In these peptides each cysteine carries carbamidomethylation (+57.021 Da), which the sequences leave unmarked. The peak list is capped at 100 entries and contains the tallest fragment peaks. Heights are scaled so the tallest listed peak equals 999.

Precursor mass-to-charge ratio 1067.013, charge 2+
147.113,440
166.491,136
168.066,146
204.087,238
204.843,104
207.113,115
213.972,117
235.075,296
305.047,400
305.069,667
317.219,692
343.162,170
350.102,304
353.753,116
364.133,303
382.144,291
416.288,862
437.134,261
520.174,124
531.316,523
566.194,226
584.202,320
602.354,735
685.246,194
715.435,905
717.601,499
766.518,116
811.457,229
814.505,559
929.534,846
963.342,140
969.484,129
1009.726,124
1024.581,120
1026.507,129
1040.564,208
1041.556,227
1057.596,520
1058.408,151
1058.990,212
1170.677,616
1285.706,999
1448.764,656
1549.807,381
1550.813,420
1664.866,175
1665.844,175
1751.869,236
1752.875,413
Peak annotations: [(147.113, "y1"), (317.219, "y3"), (416.288, "y4"), (531.316, "y5"), (602.354, "y6"), (715.435, "y7"), (814.505, "y8"), (929.534, "y9"), (1057.596, "y10"), (1170.677, "y11"), (1285.706, "y12"), (1448.764, "y13"), (1549.807, "y14"), (1751.869, "y16"), (382.144, "b3"), (584.202, "b5"), (685.246, "b6"), (963.342, "b8"), (1040.564, "y10-NH3"), (364.133, "b3-H2O"), (566.194, "b5-H2O"), (1058.408, "b9-H2O"), (207.113, "a2"), (235.075, "internal SM(ox)"), (343.162, "internal QDV"), (350.102, "internal M(ox)SD"), (437.134, "internal SM(ox)SD"), (1550.813, "y14 iso1"), (1752.875, "y16 iso1")]
Top hit: FSM(ox)SDTYDLQDVLADVGIK
Probability correct: 0.99
Mods: oxidation on M3
Elemental formula: C93H145N21O34S
Share of listed intensity explained: 75%
Cleavages seen: 14 of 18
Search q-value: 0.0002
Stretches of unproven order: F1-M3, S4-D5, G17-I18

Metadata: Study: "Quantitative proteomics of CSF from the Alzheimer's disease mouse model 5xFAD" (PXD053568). The sample is from Mus musculus. Sample conditions: material: cerebrospinal fluid. The proteins underwent trypsin digestion. The mass spectrometer used was Q Exactive HF, with HCD as the fragmentation method.